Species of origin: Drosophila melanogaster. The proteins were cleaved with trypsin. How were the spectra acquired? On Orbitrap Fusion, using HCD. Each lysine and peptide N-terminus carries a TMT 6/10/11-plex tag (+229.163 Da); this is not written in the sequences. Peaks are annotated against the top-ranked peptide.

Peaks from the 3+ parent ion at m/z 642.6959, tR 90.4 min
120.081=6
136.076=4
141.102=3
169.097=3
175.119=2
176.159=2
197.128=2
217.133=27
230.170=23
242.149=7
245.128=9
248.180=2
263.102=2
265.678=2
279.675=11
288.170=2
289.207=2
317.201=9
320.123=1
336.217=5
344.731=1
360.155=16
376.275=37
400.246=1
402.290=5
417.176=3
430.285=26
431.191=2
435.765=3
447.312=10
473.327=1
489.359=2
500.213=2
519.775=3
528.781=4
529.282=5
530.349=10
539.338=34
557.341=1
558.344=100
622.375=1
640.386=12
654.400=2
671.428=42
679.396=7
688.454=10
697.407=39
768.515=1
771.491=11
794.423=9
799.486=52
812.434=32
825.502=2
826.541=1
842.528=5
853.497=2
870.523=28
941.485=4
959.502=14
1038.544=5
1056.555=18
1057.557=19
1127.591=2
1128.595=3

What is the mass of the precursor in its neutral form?
Take the m/z, subtract 1.00728, multiply what remains by 3, and you get 1925.066 Da.

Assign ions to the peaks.
376.275 → y1
539.338 → y2
640.386 → y3
697.407 → y4
812.434 → y5
959.502 → y6
1056.555 → y7
528.781 → y7^2
1127.591 → y8
317.201 → b1
430.285 → b2
558.344 → b3
671.428 → b4
799.486 → b5
870.523 → b6
622.375 → y3-H2O
679.396 → y4-H2O
794.423 → y5-H2O
941.485 → y6-H2O
1038.544 → y7-H2O
519.775 → y7-H2O^2
654.400 → b4-NH3
853.497 → b6-NH3
289.207 → a1
402.290 → a2
530.349 → a3
771.491 → a5
842.528 → a6
141.102 → AP-CO internal
169.097 → AP internal
217.133 → PF-CO internal
242.149 → LQ internal
245.128 → PF internal
263.102 → FD internal
320.123 → FDG internal
360.155 → PFD internal
417.176 → PFDG internal
431.191 → APFD internal
120.081 → imm. F
136.076 → imm. Y
230.170 → intact tag
529.282 → y7^2 isotope
1057.557 → y7 isotope
1128.595 → y8 isotope

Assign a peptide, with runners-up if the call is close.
{"SLQLQAPFDGTYK": "high, 99%"}